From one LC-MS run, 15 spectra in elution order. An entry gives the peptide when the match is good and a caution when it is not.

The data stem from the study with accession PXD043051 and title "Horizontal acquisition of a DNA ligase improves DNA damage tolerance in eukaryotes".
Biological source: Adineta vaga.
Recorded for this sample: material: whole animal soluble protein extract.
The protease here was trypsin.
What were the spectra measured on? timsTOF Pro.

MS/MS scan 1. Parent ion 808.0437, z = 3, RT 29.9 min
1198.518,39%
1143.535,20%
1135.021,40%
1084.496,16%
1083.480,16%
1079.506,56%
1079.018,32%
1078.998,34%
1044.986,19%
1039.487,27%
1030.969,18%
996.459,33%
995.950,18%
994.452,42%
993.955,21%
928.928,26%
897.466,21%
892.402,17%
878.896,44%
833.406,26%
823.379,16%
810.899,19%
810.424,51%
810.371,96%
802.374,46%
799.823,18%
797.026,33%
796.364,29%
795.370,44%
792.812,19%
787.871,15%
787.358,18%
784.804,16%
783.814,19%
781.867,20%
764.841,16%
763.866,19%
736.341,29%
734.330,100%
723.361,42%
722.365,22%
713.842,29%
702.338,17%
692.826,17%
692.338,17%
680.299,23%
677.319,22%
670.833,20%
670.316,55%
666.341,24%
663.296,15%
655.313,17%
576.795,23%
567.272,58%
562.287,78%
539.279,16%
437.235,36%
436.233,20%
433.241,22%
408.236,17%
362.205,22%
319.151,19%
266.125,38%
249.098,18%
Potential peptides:
- HQAVMVGMGQK[+57.0215]DSYVGDEAQSK, fair
Observed mass: 2421.109 Da
Fragment annotation:
y7: 734.330
y5: 562.287
b5: 567.272
y20++ isotope: 1079.506
b12++: 670.316
prec-NH3+++: 802.374
b14++: 795.370
y16++: 878.896
b7: 723.361
y18++ isotope: 994.452
y11: 1198.518
b2: 266.125
y20++: 1078.998
y9: 996.459
b13++: 713.842
b10: 1039.487
y8: 833.406
b6: 666.341
y4: 433.241
y6: 677.319
y3: 362.205
y18++: 993.955
b4: 436.233
b3-H2O: 319.151
b2-NH3: 249.098
b19++: 1030.969
a4: 408.236
a5: 539.279
y10: 1083.480

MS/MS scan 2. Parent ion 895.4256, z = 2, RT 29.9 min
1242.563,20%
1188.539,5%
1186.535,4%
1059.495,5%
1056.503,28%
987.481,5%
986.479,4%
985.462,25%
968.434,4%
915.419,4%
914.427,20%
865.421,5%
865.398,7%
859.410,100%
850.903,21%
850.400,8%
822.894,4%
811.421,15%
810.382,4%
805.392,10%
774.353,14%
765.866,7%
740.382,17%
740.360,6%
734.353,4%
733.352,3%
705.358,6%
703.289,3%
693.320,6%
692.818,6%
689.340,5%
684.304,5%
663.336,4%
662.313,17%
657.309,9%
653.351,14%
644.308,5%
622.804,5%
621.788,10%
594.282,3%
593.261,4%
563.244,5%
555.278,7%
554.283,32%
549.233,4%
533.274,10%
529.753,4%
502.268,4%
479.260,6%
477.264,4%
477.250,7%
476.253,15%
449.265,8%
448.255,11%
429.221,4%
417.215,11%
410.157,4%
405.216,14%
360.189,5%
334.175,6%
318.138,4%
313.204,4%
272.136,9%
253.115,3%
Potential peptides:
- GLYAAGEAAC[+57.0215]ASIHGANR with an M+1 precursor, firm
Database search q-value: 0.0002
Observed mass: 1788.837 Da (M+1 peak)
Order taken from the database: G1-Y3, C10-I13, G15-R18
Fragment annotation:
y5: 554.283
y10: 1056.503
y9: 985.462
b7: 662.313
b5: 476.253
b4: 405.216
a5: 448.255
y4: 417.215
b6: 533.274
y13++: 657.309
y2-NH3: 272.136
y14++ isotope: 693.320
b3: 334.175
y14++: 692.818
a8: 705.358
y14-NH3++: 684.304
b7-H2O: 644.308
b8 isotope: 734.353
y9-NH3: 968.434
b8: 733.352

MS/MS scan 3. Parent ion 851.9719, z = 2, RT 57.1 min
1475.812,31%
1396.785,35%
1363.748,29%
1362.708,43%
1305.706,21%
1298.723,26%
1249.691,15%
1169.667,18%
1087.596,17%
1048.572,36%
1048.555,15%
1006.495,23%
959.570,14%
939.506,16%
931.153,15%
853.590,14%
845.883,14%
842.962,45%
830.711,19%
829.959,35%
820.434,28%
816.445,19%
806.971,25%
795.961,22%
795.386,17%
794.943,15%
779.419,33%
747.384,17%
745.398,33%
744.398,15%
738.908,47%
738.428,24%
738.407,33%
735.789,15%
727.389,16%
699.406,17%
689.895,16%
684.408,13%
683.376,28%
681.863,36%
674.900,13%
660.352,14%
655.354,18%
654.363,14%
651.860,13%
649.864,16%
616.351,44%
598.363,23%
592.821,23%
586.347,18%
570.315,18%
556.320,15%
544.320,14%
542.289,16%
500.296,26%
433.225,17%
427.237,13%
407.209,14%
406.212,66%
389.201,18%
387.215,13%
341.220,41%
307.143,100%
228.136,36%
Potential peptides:
- NILGGTVFREPIVC[+57.0215]K, fair
Observed mass: 1701.929 Da
Fragment annotation:
y2: 307.143
y3: 406.212
y13++ isotope: 738.908
prec-H2O++: 842.962
y5: 616.351
y12: 1362.708
b3: 341.220
b2: 228.136
y12++: 681.863
b13: 1396.785
y6: 745.398
y13++: 738.407
y13: 1475.812
b11++: 592.821
y11: 1305.706
b10: 1087.596
b13-H2O++: 689.895
y6-H2O: 727.389
b6: 556.320
y14++: 794.943
y8: 1048.555

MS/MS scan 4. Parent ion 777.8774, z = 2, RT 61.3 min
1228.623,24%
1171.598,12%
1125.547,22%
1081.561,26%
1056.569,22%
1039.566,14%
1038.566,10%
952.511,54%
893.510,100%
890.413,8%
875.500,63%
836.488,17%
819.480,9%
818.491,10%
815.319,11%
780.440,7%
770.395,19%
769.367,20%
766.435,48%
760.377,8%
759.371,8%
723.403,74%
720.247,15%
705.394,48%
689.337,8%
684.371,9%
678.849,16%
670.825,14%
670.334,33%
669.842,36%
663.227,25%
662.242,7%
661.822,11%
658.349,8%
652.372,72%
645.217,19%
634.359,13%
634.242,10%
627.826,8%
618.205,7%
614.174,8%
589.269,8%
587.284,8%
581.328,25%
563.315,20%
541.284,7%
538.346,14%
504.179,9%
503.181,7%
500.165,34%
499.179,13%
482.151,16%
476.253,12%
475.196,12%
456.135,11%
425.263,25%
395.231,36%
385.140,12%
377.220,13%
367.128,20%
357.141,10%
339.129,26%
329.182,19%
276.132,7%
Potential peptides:
- ANDS[-18.0106]EYGLAASVFTK, speculative
- AND[-18.0106]SEYGLAASVFTK, speculative
- ANDSE[-18.0106]YGLAASVFTK, speculative
The fragments leave the site open.
Observed mass: 1553.740 Da
Fragment annotation for the leading candidate:
y9: 893.510
y7: 723.403
y6: 652.372
y9-H2O: 875.500
y7-H2O: 705.394
y3: 395.231
y5: 581.328
y10: 1056.569
prec-NH3++: 769.367
y5-H2O: 563.315
b6-NH3: 645.217
int AASV: 329.182
y8: 836.488
b5-NH3: 482.151
y3-H2O: 377.220
b5: 499.179
y6-H2O: 634.359
b8-NH3: 815.319
y10-H2O: 1038.566
y12++: 627.826
b6: 662.242

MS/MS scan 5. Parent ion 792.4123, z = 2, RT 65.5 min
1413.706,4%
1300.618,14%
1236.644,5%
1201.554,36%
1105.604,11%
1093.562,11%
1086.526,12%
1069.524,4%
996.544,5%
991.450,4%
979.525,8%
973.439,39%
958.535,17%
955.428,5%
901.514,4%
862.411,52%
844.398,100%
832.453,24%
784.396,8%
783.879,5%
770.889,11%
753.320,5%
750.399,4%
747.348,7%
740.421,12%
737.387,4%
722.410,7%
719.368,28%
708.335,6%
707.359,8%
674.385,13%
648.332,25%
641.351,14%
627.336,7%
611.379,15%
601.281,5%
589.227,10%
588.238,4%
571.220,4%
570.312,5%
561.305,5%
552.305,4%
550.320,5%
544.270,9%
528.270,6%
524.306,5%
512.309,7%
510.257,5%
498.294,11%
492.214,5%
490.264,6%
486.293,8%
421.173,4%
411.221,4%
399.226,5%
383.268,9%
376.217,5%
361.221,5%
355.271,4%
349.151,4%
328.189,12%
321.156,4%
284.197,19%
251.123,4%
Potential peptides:
- AVLVDLEPGT[-18.0106]MDSVR, tentative
- AVLVDLEPGTMD[-18.0106]SVR, speculative
The fragments leave the site open.
Observed mass: 1582.810 Da
Fragment annotation for the leading candidate:
y8: 844.398
y9: 973.439
y11: 1201.554
b3: 284.197
b6: 611.379
y12: 1300.618
b7: 740.421
int LVD: 328.189
y10: 1086.526
b5: 498.294
b4: 383.268
y13++: 707.359
b7-H2O: 722.410
y7: 747.348
y11++: 601.281
y3: 361.221
y9-H2O: 955.428
a4: 355.271
int PGT[-18.0106]MDS: 571.220
y13: 1413.706

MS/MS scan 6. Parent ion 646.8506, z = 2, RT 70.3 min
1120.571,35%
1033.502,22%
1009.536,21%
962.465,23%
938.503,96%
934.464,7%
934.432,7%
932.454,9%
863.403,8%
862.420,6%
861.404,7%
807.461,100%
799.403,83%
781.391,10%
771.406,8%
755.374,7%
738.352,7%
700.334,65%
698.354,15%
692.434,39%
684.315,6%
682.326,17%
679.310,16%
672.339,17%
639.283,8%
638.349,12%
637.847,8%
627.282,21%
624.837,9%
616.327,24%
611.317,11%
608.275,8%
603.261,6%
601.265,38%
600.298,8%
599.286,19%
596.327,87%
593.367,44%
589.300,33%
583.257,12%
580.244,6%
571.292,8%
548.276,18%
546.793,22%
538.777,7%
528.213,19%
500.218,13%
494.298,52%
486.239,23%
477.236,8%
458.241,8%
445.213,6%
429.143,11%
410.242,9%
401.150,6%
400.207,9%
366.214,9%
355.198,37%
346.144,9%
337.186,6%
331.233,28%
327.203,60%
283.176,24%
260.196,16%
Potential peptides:
- TVT[-18.0106]AMDVVYALK, good
- T[-18.0106]VTAMDVVYALK, speculative
The fragments leave the site open.
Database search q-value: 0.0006
Observed mass: 1291.687 Da
Order taken from the database: L11-K12
Fragment annotation for the leading candidate:
y7: 807.461
y8: 938.503
y11++: 596.327
b8: 799.403
b7: 700.334
a4: 327.203
y4: 494.298
y5: 593.367
y6: 692.434
b6: 601.265
b4: 355.198
y3: 331.233
b5: 486.239
b9: 962.465
b10: 1033.502
y10++: 546.793
y9: 1009.536
a7: 672.339
b7-H2O: 682.326
y2: 260.196
b6-H2O: 583.257
prec-H2O++ isotope: 638.349
b8-H2O: 781.391
int MDV: 346.144
a8: 771.406
a5: 458.241
prec-H2O++: 637.847
int DVVY: 477.236
int MDVV: 445.213
int T[-18.0106]AMD: 401.150
b4-H2O: 337.186

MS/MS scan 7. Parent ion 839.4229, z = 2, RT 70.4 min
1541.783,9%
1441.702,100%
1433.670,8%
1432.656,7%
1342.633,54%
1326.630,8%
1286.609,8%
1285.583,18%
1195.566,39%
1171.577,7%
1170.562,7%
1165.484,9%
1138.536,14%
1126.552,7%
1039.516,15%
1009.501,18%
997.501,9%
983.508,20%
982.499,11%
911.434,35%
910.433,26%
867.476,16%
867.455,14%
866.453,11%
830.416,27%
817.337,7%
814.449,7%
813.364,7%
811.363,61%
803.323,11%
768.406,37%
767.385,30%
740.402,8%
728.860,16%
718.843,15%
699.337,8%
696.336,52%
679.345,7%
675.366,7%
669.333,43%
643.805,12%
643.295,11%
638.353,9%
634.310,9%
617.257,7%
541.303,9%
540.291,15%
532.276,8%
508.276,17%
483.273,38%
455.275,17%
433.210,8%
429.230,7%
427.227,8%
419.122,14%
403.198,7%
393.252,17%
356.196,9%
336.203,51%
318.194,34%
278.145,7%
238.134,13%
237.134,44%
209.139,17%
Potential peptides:
- HVVFGEVVDGMDFVK, fair
Observed mass: 1676.831 Da
Fragment annotation:
y13: 1441.702
y7: 811.363
y12: 1342.633
y6: 696.336
b3: 336.203
b2: 237.134
b6: 669.333
y11: 1195.566
b4: 483.273
b7: 768.406
b3-H2O: 318.194
prec-H2O++: 830.416
y8: 910.433
b12: 1285.583
y9: 1009.501
y3: 393.252
y4: 508.276
a2: 209.139
a4: 455.275
b8: 867.476
b5: 540.291
b10: 1039.516
int DGMD: 419.122
y10: 1138.536
b2 isotope: 238.134
b9: 982.499
b12++: 643.295
int VFGE: 433.210
b13 isotope: 1433.670
b13: 1432.656
b11: 1170.562

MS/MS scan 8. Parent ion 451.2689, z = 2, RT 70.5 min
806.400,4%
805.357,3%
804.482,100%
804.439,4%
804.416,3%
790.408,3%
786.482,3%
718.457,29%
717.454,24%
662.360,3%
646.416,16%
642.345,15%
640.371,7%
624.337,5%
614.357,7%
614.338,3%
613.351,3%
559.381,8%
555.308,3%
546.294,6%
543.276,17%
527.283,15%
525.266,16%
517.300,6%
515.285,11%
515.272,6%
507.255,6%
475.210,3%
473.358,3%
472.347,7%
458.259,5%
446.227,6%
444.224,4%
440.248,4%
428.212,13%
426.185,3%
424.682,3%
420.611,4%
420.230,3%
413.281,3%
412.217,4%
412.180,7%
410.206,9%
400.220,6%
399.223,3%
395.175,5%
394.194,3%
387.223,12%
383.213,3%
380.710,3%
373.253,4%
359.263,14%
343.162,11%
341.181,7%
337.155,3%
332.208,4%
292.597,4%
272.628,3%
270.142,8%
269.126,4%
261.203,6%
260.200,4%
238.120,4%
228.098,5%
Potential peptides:
- PSASSLVIK, firm
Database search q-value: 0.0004
Observed mass: 900.523 Da
Order taken from the database: I8-K9
Fragment annotation:
y8: 804.482
y7: 717.454
b6: 543.276
y6: 646.416
b6-H2O: 525.266
b7: 642.345
y3: 359.263
int SSLV: 387.223
b4: 343.162
a6: 515.285
y5: 559.381
y4: 472.347
b5-H2O: 412.180
b7-H2O: 624.337
y2: 260.200
b3-H2O: 238.120
y8-H2O: 786.482

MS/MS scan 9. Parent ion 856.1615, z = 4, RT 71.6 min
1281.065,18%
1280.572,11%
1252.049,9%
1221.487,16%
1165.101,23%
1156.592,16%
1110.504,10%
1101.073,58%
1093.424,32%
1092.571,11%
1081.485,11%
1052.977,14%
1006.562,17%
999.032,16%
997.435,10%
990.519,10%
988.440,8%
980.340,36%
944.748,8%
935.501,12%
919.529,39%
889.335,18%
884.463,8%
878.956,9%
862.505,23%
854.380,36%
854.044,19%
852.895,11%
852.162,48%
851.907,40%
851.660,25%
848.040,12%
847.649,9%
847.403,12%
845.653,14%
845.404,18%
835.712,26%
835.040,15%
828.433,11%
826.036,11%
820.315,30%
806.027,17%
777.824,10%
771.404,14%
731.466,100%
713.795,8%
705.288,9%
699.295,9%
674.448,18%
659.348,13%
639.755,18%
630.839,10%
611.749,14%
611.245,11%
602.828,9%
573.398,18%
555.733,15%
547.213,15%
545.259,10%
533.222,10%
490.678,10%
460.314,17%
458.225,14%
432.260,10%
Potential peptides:
- KEAESC[+57.0215]DC[+57.0215]LQGFQLTHSLGGGT[-18.0106]GSGMGTLLISK, fair
Observed mass: 3420.617 Da
Fragment annotation:
y7: 731.466
y23++: 1101.073
prec-NH3++++ isotope: 852.162
prec-NH3++++: 851.907
y9: 919.529
b25+++ isotope: 854.380
b8: 980.340
b9: 1093.424
b7: 820.315
prec-H2O++++: 851.660
y24++: 1165.101
y8: 862.505
b25+++: 854.044
b25++ isotope: 1281.065
y6: 674.448
y5: 573.398
b11++: 639.755
b23+++: 806.027
y4: 460.314
y10: 1006.562
y21++: 999.032
b10: 1221.487
y24-NH3++: 1156.592
b9++: 547.213
b24+++: 835.040
b18++: 1052.977
b4: 458.225
b10++ isotope: 611.749
y15++: 659.348
b19++: 1081.485
b10++: 611.245
y23-NH3++: 1092.571
b25++: 1280.572
y21-NH3++: 990.519
b8++: 490.678
b5: 545.259
y14++: 630.839
b24++: 1252.049
b6: 705.288

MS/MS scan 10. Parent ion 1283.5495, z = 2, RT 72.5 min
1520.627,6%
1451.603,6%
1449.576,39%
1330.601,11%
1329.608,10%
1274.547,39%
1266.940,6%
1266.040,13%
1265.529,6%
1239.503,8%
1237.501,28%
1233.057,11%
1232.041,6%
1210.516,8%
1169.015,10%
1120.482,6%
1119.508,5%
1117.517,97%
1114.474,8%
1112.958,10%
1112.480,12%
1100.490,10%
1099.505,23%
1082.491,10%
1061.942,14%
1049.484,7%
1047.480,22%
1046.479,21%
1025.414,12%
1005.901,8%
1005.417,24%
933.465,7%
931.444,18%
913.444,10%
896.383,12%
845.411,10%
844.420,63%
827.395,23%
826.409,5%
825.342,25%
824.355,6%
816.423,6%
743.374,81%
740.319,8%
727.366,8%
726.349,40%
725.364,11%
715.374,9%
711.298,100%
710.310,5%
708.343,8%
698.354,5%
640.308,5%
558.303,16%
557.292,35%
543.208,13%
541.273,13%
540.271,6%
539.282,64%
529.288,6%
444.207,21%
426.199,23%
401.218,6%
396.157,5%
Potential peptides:
- DNLTLWTSDAPDADEAN[+0.9840]PPEEHQ, tentative
- DNLTLWTSDAPDADEANPPEEHQ[+0.9840], speculative
The fragments leave the site open.
Observed mass: 2565.084 Da
Fragment annotation for the leading candidate:
b10: 1117.517
b6: 743.374
b5-H2O: 539.282
b7: 844.420
b6-NH3: 726.349
prec-H2O++: 1274.547
y13: 1449.576
b5: 557.292
y11: 1237.501
y18++: 1005.417
b4-H2O: 426.199
b7-NH3: 827.395
b10-H2O: 1099.505
b9 isotope: 1047.480
b9: 1046.479
b4: 444.207
b8: 931.444
y19++: 1061.942
y20++: 1112.480
b6-H2O: 725.364
b12 isotope: 1330.601
b12: 1329.608
b10-NH3: 1100.490
b8-H2O: 913.444
y21++: 1169.015
a6: 715.374
b22++: 1210.516
y14: 1520.627
int TLW: 401.218
b5-NH3: 540.271
a7: 816.423
b7-H2O: 826.409
y3-NH3: 396.157

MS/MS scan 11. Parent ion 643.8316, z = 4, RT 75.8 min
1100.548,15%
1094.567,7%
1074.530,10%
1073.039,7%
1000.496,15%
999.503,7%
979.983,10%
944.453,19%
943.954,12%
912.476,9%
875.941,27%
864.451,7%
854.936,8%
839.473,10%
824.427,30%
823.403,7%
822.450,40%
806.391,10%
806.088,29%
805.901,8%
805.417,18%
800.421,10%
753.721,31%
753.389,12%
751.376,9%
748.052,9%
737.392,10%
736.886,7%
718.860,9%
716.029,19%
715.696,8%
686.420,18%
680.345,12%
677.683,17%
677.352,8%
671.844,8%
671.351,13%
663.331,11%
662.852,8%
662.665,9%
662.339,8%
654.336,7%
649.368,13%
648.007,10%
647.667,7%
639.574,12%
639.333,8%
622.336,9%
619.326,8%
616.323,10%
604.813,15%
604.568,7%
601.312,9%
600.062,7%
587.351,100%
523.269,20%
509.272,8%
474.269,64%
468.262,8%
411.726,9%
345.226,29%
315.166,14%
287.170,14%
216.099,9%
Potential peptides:
- TGGVLDAHLVMHQLT[-18.0106]C[+57.0215]NGVLEGIR, tentative
Observed mass: 2571.297 Da
Fragment annotation:
y5: 587.351
y4: 474.269
y20+++ isotope: 753.721
y23+++: 824.427
y3: 345.226
b18++ isotope: 944.453
y19+++ isotope: 716.029
y22+++: 805.417
y6: 686.420
y18+++ isotope: 677.683
y10: 1100.548
y9-NH3: 1000.496
b4: 315.166
a4: 287.170
y12++: 671.351
y20+++: 753.389
b13++: 680.345
b18++: 943.954
prec-NH3++++: 639.574
b14++ isotope: 737.392
y8-H2O: 839.473
b12++: 616.323
b19+++: 662.665
b8: 751.376
b3: 216.099
y19+++: 715.696
prec-H2O++++: 639.333
y12-H2O++: 662.339
y18+++: 677.352
y15++: 854.936
b14++: 736.886
y9-H2O: 999.503
y19++: 1073.039
b9: 864.451
b11: 1094.567

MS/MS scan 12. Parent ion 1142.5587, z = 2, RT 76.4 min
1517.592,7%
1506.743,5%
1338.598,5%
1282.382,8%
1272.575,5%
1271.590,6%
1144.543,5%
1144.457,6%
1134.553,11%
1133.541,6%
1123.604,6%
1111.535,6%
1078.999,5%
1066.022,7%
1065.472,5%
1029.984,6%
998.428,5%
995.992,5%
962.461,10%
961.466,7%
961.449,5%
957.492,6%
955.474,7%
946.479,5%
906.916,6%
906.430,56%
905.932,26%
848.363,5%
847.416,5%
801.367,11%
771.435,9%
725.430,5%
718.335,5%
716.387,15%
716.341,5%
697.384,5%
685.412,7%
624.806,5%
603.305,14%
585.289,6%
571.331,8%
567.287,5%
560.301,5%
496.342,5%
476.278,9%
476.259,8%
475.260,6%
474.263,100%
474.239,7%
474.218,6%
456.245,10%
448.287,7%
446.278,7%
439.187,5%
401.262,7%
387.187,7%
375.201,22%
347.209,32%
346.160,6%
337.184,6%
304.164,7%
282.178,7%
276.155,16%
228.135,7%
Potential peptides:
- GVAFVPISGWHGDNMIEPTEK, firm
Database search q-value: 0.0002
Observed mass: 2283.103 Da
Order taken from the database: G1-A3, I7-S8, G9-D13, P18-T19, E20-K21
Fragment annotation:
b5: 474.263
b17++ isotope: 906.430
a4: 347.209
b17++: 905.932
b4: 375.201
y2: 276.155
y6: 716.387
y5: 603.305
y4-H2O: 456.245
b8: 771.435
b6: 571.331
a5: 446.278
y17++: 955.474
b3: 228.135
y8: 961.466
y5-H2O: 585.289
prec-H2O++: 1133.541
b19-H2O++: 995.992
b11-H2O++: 567.287
y7: 847.416

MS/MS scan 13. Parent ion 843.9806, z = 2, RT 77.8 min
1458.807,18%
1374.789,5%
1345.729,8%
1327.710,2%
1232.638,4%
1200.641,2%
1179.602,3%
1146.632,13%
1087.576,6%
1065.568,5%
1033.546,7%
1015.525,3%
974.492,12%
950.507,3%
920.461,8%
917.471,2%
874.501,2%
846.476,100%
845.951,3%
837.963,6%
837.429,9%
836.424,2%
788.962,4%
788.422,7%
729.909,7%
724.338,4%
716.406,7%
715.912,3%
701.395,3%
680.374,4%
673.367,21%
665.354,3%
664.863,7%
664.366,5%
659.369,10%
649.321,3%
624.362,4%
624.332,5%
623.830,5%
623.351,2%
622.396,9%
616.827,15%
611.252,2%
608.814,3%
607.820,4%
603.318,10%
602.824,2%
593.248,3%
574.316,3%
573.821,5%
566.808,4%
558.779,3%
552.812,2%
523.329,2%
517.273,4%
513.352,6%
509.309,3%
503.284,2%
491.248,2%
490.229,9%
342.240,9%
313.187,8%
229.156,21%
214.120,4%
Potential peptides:
- VNVPVIGGHSGNTIIPL, good
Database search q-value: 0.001
Observed mass: 1685.947 Da
Order taken from the database: V1-N2, P4-V5, G7-T13, P16-L17
Fragment annotation:
b14++: 673.367
y2: 229.156
b15: 1458.807
b13++: 616.827
y3: 342.240
b6: 622.396
b3: 313.187
b14: 1345.729
b14-H2O++ isotope: 664.863
b15++: 729.909
y14: 1374.789
b14-H2O++: 664.366
y11: 1065.568
b13-H2O++: 607.820
b13: 1232.638
b2: 214.120
b5: 509.309
b14-H2O: 1327.710

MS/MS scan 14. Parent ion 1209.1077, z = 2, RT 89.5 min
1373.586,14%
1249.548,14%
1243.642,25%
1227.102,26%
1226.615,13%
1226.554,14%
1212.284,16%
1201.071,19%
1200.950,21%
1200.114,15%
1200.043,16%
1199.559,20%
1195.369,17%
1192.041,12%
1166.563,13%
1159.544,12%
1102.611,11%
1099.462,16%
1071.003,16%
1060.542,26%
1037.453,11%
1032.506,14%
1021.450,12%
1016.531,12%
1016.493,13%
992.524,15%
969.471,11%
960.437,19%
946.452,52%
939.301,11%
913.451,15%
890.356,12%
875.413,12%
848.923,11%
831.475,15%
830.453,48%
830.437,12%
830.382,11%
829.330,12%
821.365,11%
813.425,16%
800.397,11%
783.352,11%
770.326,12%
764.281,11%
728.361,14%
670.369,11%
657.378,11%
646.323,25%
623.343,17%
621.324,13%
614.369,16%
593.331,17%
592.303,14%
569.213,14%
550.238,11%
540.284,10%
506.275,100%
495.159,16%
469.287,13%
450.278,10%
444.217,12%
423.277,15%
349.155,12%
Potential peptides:
- GPSVLAED[+14.0157]YLDINGEPINPFSR, speculative
- GPSVLAE[+14.0157]DYLDINGEPINPFSR, speculative
The fragments leave the site open.
Observed mass: 2416.201 Da
Fragment annotation for the leading candidate:
y4: 506.275
b9: 946.452
y7: 830.453
y11: 1243.642
y7-NH3: 813.425
prec-H2O++: 1200.114
y11-NH3: 1226.615
y9: 1016.531

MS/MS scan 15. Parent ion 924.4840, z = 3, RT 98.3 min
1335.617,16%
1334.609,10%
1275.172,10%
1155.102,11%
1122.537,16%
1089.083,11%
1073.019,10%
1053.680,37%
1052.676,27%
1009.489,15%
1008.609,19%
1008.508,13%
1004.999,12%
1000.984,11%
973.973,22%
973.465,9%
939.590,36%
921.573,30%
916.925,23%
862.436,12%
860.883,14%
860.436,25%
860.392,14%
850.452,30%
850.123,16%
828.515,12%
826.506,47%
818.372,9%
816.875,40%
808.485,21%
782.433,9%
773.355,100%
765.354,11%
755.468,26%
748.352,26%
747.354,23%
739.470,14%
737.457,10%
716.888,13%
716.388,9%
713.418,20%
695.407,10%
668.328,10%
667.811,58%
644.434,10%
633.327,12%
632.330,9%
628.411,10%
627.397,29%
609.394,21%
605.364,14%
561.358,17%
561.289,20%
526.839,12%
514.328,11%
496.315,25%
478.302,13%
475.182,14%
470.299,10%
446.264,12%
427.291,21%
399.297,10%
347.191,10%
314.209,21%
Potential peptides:
- TVLLSIQALLSAP[+15.9949]NPDDFLDADVAEK, tentative
Observed mass: 2770.430 Da
Fragment annotation:
y12++: 667.811
b8: 826.506
y15++: 816.875
b9: 939.590
b9-H2O: 921.573
b10: 1052.676
b7: 755.468
y8: 860.436
b5-H2O: 496.315
y17++: 916.925
y7: 747.354
y18++ isotope: 973.973
b4: 427.291
b3: 314.209
b8-H2O: 808.485
b6-H2O: 609.394
y5: 561.289
y10: 1122.537
y12 isotope: 1335.617
y16++: 860.392
int PDDF: 475.182
y4: 446.264
b5: 514.328
y20++: 1073.019
a4: 399.297
y12: 1334.609
y3: 347.191
b7-H2O: 737.457
y18++: 973.465
y6: 632.330